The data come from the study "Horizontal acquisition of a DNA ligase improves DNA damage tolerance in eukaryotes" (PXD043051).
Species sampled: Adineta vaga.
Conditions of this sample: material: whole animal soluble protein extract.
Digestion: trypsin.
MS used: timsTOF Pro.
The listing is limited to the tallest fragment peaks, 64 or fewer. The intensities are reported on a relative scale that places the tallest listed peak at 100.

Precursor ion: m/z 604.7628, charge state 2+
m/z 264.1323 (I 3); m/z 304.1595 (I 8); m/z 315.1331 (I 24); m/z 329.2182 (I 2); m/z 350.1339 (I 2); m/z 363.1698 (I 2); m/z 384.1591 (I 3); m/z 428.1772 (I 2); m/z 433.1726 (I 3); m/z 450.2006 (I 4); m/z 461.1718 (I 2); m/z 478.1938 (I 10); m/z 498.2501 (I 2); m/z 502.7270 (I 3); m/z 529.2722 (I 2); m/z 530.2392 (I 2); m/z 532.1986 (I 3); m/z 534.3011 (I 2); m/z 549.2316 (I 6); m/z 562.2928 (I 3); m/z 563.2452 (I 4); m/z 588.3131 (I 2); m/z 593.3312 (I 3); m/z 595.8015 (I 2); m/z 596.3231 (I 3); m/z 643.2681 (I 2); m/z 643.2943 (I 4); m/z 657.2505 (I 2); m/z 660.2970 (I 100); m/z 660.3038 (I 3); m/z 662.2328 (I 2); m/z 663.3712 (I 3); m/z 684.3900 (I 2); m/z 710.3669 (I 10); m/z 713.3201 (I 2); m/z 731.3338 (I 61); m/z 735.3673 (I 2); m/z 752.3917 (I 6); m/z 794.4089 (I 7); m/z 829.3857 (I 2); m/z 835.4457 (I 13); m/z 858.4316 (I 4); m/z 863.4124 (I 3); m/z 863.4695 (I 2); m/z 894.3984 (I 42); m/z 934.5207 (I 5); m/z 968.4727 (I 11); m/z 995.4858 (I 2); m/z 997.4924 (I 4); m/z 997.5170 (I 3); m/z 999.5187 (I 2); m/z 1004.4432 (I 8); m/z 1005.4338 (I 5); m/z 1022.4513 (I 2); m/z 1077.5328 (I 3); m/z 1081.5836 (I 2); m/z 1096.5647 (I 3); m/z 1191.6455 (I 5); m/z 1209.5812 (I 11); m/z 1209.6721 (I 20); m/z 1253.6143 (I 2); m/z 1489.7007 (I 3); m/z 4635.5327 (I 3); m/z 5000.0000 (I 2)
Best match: DAQYAPSGDER
P(correct): 99%
Calculated mass: 1207.5105 Da | Share of listed intensity explained: 61% | Cleavages seen: 6 of 10 | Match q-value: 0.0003
Fragment assignments: 304.1595 y(2)+, 563.2452 y(5)+, 660.2970 y(6)+, 731.3338 y(7)+, 894.3984 y(8)+, 1022.4513 y(9)+, 315.1331 b(3)+, 478.1938 b(4)+, 549.2316 b(5)+, 643.2681 y(6)-NH3+, 713.3201 y(7)-H2O+, 1004.4432 y(9)-H2O+, 1005.4338 y(9)-NH3+, 502.7270 y(9)-H2O++, 461.1718 b(4)-NH3+, 450.2006 a(4)+, 363.1698 int AQY